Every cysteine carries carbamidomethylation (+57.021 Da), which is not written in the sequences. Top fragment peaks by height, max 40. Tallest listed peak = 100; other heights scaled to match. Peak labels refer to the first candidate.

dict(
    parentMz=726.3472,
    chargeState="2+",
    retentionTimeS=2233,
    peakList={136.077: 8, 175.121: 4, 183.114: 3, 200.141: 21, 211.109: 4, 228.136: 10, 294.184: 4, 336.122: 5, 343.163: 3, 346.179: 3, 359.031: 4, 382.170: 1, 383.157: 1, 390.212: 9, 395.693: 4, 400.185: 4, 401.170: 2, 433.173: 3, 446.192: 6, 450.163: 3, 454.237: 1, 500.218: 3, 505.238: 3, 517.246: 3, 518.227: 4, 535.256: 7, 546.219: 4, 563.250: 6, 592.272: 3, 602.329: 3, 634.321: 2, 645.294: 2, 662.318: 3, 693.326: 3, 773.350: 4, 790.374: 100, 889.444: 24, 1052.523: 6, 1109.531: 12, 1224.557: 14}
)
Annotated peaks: 136.077 -> Y immonium; 175.121 -> y1; 200.141 -> a2; 211.109 -> b2-NH3; 228.136 -> b2; 336.122 -> int. DGY; 343.163 -> b3; 383.157 -> b4-NH3; 390.212 -> y3; 395.693 -> y7++; 400.185 -> b4; 401.170 -> int. PTSD; 505.238 -> y4; 535.256 -> a5; 546.219 -> b5-NH3; 563.250 -> b5; 592.272 -> y5; 634.321 -> a6; 645.294 -> b6-NH3; 662.318 -> b6; 693.326 -> y6; 773.350 -> y7-NH3; 790.374 -> y7; 889.444 -> y8; 1109.531 -> y10; 1224.557 -> y11
Plausible peptides: {"NLDGYVPTSDSQR": "99%"}
Monoisotopic mass: 1450.6688 Da; Precursor mass error: +7.6 ppm; Cleavages seen: 10 of 12; Protein match: Activity-regulated cytoskeleton-associated protein (ARC, Q7LC44); Protein positions: 74-86; Protein's organism: Homo sapiens

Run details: Material from Homo sapiens was analysed. Fragmentation method: HCD.